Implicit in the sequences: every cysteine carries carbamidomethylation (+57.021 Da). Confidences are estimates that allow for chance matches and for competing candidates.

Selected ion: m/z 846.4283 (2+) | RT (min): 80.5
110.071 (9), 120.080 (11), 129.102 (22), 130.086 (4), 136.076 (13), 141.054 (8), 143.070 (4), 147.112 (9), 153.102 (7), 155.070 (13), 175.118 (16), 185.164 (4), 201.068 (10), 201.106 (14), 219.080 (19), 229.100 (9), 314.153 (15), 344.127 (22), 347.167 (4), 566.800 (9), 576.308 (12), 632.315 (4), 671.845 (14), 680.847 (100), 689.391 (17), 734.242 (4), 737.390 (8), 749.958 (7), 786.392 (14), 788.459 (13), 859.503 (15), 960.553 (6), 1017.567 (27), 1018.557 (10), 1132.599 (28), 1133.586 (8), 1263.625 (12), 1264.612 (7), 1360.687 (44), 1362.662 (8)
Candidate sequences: {"MSIPMDGTAVITKGDR": "99%"}
Chemical formula: C70H122N20O24S2 | Calculated mass: 1690.8382 Da | Precursor mass error: +2.3 ppm | Bonds covered: 12 of 15 | Protein's organism: Homo sapiens | Precursor neutral mass: 1690.842 Da | Residues whose order the peaks leave open: M1-S2, T12-K13, G14-D15
Ions assigned: y(1) +R 175.118 | y(3) +GD 347.167 | y(5) +TK 576.308 | y(6) +I 689.391 | y(7) +V 788.459 | y(8) +A 859.503 | y(9) +T 960.553 | y(10) +G 1017.567 | y(11) +D 1132.599 | y(11)++ 566.800 | y(12) +M 1263.625 | y(12)++ 632.315 | y(13) +P 1360.687 | y(13)++ 680.847 | y(14)++ +I 737.390 | b(2) +MS 219.080 | y(13)-H2O++ 671.845 | b(2)-H2O 201.068 | b(3)-H2O 314.153 | int PM-CO 201.106 | int PM 229.100 | int PMD 344.127

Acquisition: The sample is from Homo sapiens. Experimental condition: material: ejaculated spermatozoa. Digestion enzyme: trypsin. Method used for fragmentation: HCD.